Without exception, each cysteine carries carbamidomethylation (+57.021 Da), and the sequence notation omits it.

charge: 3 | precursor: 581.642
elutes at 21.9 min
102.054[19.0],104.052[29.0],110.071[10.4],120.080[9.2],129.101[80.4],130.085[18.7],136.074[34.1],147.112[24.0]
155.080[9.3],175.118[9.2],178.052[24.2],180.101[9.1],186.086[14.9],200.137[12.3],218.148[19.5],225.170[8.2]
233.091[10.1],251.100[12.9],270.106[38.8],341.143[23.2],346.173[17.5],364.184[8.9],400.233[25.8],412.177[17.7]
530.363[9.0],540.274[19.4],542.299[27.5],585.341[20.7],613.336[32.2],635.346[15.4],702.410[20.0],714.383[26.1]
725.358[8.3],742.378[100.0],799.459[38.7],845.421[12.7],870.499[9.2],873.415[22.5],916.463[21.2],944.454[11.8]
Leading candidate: RLTGNAEMAPGDAAKIK (prob. 0.99)
Modified residues: none
Molecular formula: C73H127N23O24S
Calculated mass: 1741.9145 Da
From protein: Large ribosomal subunit protein bL35 (rpmI, O88059)
Position in protein: 43-59
Precursor neutral mass: 1741.904 Da
Peak identities: imm. E = 102.054 | imm. M = 104.052 | y1-H2O = 129.101 | y1-NH3 = 130.085 | y1 = 147.112 | internal PG = 155.080 | internal NA = 186.086 | internal AK = 200.137 | internal PGD = 270.106 | internal APGD = 341.143 | y8++ = 400.233 | internal PGDAA = 412.177 | y5 = 530.363 | internal PGDAAK = 540.274 | b5 = 542.299 | a6 = 585.341 | b6 = 613.336 | y7 = 702.410 | a7 = 714.383 | b7-NH3 = 725.358 | b7 = 742.378 | y8 = 799.459 | a8 = 845.421 | y9 = 870.499 | b8 = 873.415 | a9 = 916.463 | b9 = 944.454

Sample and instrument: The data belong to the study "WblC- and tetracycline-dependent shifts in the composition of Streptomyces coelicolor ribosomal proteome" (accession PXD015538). The sample comes from Streptomyces coelicolor A3(2). Sample conditions: strain: A3(2); material: 70S ribosome fraction; genotype: wblC deletion mutant; treatment: tetracycline; dose: 0.25 µg/ml; time: 2 h. The proteins underwent trypsin digestion. The fragmentation method was HCD, and the measurements were made on Q Exactive.